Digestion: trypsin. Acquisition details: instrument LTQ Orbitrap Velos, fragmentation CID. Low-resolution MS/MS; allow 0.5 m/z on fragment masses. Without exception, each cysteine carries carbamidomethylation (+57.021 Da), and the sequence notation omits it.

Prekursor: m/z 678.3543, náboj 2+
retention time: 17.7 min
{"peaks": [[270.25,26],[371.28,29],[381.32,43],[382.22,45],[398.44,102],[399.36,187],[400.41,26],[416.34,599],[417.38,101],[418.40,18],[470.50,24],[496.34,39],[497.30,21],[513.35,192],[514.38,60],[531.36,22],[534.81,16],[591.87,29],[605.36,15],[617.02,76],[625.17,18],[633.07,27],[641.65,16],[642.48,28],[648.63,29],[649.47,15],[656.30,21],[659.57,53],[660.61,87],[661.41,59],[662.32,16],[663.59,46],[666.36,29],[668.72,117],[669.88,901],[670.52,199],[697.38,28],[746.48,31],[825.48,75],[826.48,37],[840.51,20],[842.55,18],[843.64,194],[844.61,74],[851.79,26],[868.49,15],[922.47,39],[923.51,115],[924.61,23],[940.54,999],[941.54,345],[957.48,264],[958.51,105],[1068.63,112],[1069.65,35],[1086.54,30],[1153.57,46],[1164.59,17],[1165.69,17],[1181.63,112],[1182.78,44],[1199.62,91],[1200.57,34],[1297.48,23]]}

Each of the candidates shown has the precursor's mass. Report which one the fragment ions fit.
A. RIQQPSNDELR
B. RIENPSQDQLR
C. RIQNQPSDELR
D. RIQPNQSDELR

It's B: RIENPSQDQLR. Count the b and y ions that match: 10 for A, 18 for B, 11 for C and 10 for D.

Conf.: 99%
Annotated peaks: b8 940.54; y3 416.34; b8 M+1 941.54; y8 957.48; y7 843.64; b4 513.35; b3 399.36; b8-NH3 923.51; b10 1181.63; b9 1068.63; y8 M+1 958.51; y3-H2O 398.44; y3 M+1 417.38; y10 1199.62; y7 M+1 844.61; y5 659.57; a10 1153.57; b3-NH3 382.22; b3-H2O 381.32; b8-H2O 922.47; b4-NH3 496.34; y10 M+1 1200.57; y6 746.48; y9 1086.54; a3 371.28; b6 697.38; y5-NH3 642.48; b3 M+1 400.41; b8-NH3 M+1 924.61; y4 531.36; b10-NH3 1164.59